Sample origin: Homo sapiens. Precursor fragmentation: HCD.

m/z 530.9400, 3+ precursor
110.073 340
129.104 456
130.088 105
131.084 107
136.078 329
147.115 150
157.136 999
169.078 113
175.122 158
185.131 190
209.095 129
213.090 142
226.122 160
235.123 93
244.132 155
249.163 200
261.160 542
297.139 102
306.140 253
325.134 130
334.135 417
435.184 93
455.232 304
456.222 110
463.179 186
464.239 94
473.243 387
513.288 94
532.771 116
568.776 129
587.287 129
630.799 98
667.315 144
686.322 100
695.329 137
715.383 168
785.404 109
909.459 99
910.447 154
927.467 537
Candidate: ALRWHPDKNPDNK (confidence 90%)
PTMs: none | Formula: C70H107N23O20 | Theoretical neutral mass: 1589.8063 Da | Intensity explained: 64% | Cleavages seen: 8 of 12 | Protein match: DnaJ homolog subfamily B member 8 (DNAJB8, Q8NHS0) | Organism: Homo sapiens | Order taken from the database: A1-L2, R3-W4, P6-D7, P10-D11
Peak identities: imm H at 110.073, y1-18 at 129.104, y1-17 at 130.088, y2(2+) at 131.084, y1 at 147.115, a2 at 157.136, b2 at 185.131, PD internal at 213.090, HP internal at 235.123, y2-17 at 244.132, y2 at 261.160, y4-18 at 455.232, y8(2+) at 464.239, y4 at 473.243, y9(2+) at 532.771, y5 at 587.287, PDKNPD internal at 667.315, y6 at 715.383, y8-18 at 909.459, y8-17 at 910.447, y8 at 927.467